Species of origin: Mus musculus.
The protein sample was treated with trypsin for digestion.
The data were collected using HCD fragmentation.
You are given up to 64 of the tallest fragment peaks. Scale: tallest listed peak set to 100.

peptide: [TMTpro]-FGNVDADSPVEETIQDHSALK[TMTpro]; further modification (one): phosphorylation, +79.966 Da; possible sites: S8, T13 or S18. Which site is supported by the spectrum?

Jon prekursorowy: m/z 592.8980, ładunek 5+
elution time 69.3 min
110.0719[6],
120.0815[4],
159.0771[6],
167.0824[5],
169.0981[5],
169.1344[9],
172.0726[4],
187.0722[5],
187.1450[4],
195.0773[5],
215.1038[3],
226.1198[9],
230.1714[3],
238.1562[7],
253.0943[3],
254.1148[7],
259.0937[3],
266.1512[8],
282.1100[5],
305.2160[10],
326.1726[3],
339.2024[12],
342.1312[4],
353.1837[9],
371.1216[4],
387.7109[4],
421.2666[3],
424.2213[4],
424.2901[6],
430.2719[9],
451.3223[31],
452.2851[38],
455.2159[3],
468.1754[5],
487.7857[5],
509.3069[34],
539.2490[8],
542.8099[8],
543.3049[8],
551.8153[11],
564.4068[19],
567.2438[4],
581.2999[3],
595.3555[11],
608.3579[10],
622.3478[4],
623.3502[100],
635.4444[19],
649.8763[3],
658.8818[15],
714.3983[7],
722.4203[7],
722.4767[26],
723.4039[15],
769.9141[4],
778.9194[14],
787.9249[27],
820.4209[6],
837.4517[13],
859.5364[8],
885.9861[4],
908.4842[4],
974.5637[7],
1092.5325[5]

The site turns out to be S8: [TMTpro]-FGNVDADS[Phospho]PVEETIQDHSALK[TMTpro]. Take y9 2+ at 658.8818, y10 2+ at 723.4039 and y11 2+ at 787.9249: this evidence fits S8 and not T13. Compatible with y4 at 722.4767, y10 2+ at 723.4039 and y11 2+ at 787.9249: S8. Not compatible: S18.

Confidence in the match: secure
Ions assigned:
451.3223: y1
564.4068: y2
635.4444: y3
722.4767: y4
859.5364: y5
430.2719: y5 2+
974.5637: y6
487.7857: y6 2+
551.8153: y7 2+
608.3579: y8 2+
658.8818: y9 2+
723.4039: y10 2+
787.9249: y11 2+
885.9861: y13 2+
452.2851: b1
509.3069: b2
623.3502: b3
722.4203: b4
837.4517: b5
908.4842: b6
421.2666: y5-H2O 2+
542.8099: y7-H2O 2+
543.3049: y7-NH3 2+
649.8763: y9-H2O 2+
714.3983: y10-H2O 2+
778.9194: y11-H2O 2+
820.4209: b5-NH3
1092.5325: b8-H3PO4
424.2901: a1
595.3555: a3
159.0771: int. SA
172.0726: int. GN
187.0722: int. DA
215.1038: int. VD
253.0943: int. DH
259.0937: int. EE
326.1726: int. PVE
455.2159: int. PVEE
110.0719: imm. H
120.0815: imm. F
305.2160: intact tag